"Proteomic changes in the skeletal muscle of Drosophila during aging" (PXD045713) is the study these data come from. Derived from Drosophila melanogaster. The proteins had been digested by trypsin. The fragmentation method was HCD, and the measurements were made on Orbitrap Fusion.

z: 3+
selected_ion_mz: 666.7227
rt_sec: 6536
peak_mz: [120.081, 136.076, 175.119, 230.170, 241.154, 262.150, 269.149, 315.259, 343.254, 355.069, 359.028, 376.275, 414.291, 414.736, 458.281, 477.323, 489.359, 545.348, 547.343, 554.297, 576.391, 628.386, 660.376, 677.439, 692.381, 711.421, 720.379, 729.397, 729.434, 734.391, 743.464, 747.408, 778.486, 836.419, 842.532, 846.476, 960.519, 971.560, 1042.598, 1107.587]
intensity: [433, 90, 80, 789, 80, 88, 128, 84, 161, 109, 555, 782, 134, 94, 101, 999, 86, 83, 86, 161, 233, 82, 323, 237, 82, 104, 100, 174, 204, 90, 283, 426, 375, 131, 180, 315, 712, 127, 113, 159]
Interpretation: (tmt)-TTLDSVNFLTTVTK(tmt)
Confidence: 99%
Monoisotopic mass: 1997.1451 Da; Precursor error: +0.6 ppm; Bond coverage: 11 of 13; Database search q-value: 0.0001; Precursor neutral mass: 1997.146 Da
Peak labels: 120.081 = imm. F; 230.170 = whole tag; 376.275 = y1; 477.323 = y2; 545.348 = b3; 576.391 = y3; 660.376 = b4; 677.439 = y4; 729.397 = b5-H2O; 747.408 = b5; 778.486 = y5; 846.476 = b6; 960.519 = b7; 1107.587 = b8